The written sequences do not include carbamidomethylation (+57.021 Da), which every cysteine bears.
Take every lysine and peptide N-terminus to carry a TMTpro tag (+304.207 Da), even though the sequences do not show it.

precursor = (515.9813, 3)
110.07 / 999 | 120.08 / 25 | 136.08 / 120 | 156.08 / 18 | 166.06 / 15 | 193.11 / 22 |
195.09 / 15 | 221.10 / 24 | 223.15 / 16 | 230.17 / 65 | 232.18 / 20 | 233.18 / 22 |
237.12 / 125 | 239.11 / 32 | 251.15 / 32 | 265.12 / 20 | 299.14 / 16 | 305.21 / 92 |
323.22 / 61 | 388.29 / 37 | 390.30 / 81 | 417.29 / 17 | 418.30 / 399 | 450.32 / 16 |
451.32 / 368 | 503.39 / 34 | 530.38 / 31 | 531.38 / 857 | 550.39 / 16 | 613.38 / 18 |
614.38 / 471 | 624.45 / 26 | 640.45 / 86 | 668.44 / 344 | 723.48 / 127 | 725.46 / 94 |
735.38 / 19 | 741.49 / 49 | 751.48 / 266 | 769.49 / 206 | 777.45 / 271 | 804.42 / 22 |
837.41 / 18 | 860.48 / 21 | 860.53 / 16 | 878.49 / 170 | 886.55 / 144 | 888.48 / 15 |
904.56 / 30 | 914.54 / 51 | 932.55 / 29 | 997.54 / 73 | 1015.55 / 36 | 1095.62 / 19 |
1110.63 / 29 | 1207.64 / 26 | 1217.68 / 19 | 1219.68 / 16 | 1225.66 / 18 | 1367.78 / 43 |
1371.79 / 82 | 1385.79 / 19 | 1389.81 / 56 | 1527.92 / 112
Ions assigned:
mz,ion
110.07,imm H
136.08,imm Y
221.10,internal-HT-H2O
223.15,internal-LH-CO
237.12,internal-TY-CO
239.11,internal-HT
251.15,internal-LH
265.12,internal-TY
305.21,intact tag
390.30,a1
418.30,b1
451.32,y1
503.39,a2
531.38,b2
614.38,y2
640.45,a3
668.44,b3
741.49,a4
751.48,b4-H2O
769.49,b4
777.45,y3
860.48,y4-H2O
878.49,y4
904.56,a5
914.54,b5-H2O
932.55,b5
997.54,y5-H2O
1015.55,y5
1095.62,b6
1110.63,y6-H2O
Possible peptides:
  ILHTYYK - near certain, 99%
Mods: only the fixed ones | Chemical formula: C62[13C]14H118N12[15N]4O17 | Calculated monoisotopic mass: 1544.9212 Da | Precursor error: +0.6 ppm | Measured neutral mass: 1544.922 Da | Order taken from the database: none

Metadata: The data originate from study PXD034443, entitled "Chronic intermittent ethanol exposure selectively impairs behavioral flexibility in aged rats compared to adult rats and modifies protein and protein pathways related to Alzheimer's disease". The sample is from Rattus norvegicus. The sample: material: hippocampus; time: young adult (8 weeks old at start); tmt mix: ethanol gavage and water gavage rats; fraction: 20. Digestion of the proteins employed trypsin. The spectra were recorded on Q Exactive HF.